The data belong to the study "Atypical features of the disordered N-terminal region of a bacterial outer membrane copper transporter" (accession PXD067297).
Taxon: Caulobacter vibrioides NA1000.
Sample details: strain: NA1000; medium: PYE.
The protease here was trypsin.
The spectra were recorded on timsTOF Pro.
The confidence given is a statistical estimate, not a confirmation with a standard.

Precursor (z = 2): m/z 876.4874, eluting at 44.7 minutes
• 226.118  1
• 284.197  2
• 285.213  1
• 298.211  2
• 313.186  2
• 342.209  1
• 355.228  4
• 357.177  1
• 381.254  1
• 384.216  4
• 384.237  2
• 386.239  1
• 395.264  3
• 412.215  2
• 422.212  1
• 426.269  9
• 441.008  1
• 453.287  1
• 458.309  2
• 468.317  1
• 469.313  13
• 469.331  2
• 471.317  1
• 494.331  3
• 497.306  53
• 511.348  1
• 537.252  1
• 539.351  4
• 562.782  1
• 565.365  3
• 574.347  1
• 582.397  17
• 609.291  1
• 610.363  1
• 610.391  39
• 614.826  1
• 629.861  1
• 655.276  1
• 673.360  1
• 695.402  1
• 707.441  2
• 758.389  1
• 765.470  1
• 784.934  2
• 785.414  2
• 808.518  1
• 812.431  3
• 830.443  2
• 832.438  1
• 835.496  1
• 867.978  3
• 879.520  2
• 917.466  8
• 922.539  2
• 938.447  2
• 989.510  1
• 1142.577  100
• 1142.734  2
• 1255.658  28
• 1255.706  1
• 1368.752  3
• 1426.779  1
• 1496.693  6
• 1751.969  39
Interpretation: LAAAGILPGASGAEDVLAR (fairly high)
PTMs: none | Matched intensity: 79% | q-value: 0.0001 | Protein: PspA/IM30 family regulatory protein (CCNA_02447, A0A0H3CC43) | Protein positions: 205-223 | Protein's organism: Caulobacter vibrioides
Fragment ions: {"226.118": "PGA internal", "284.197": "GIL internal", "313.186": "AAGI internal", "342.209": "y3-NH3+", "458.309": "y4+", "469.313": "a6+", "497.306": "b6+", "562.782": "y12-H2O++", "582.397": "a7+", "610.391": "b7+", "707.441": "b8+", "812.431": "y8-H2O+", "830.443": "y8+", "835.496": "b10+", "867.978": "precursor-NH3++", "917.466": "y9+", "922.539": "b11+", "1142.577": "y12+", "1255.658": "y13+", "1368.752": "y14+", "1751.969": "precursor+"}